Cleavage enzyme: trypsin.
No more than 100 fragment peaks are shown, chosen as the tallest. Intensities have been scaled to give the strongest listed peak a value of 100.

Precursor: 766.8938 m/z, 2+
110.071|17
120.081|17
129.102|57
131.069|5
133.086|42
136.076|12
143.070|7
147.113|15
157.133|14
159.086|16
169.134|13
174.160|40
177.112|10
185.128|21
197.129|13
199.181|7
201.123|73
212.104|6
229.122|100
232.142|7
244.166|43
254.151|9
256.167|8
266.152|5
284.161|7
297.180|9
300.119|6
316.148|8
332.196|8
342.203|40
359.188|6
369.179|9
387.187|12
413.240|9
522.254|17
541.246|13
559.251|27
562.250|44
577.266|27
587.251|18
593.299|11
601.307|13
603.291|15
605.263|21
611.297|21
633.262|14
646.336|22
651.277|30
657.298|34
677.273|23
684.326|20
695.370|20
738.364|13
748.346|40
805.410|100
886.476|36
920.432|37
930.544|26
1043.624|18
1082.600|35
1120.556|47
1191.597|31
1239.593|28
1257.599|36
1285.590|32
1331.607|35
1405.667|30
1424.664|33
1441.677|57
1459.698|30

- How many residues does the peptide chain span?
  14 residues in total.

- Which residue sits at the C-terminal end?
  Lysine [K].

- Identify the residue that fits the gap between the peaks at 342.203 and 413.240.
  The match is alanine (A): gap 71.037, residue mass 71.037.

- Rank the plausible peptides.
  DLLASLDPSVYDPK - 0.99

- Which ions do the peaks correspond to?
  m/z 805.41: y7+
m/z 229.12: b2+
m/z 201.12: a2+
m/z 129.10: y1-H2O+
m/z 1120.56: y10+
m/z 562.25: int. PSVYD
m/z 244.17: y2+
m/z 342.20: b3+
m/z 920.43: y8+
m/z 1191.60: y11+
m/z 522.25: y4+
m/z 147.11: y1+
m/z 136.08: imm Y
m/z 387.19: int. ASLD
m/z 413.24: b4+
m/z 316.15: int. SLD
m/z 284.16: int. PSV
m/z 359.19: y3+
m/z 300.12: int. DPS
m/z 266.15: int. PSV-H2O

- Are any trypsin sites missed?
  No, none.

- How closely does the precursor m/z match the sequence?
  The theoretical value, m/z 766.8958, yields a relative error of -2.6 ppm.

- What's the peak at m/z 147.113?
  The peak at m/z 147.113 is assigned to y1+, which represents the last residue (K), charge 1+.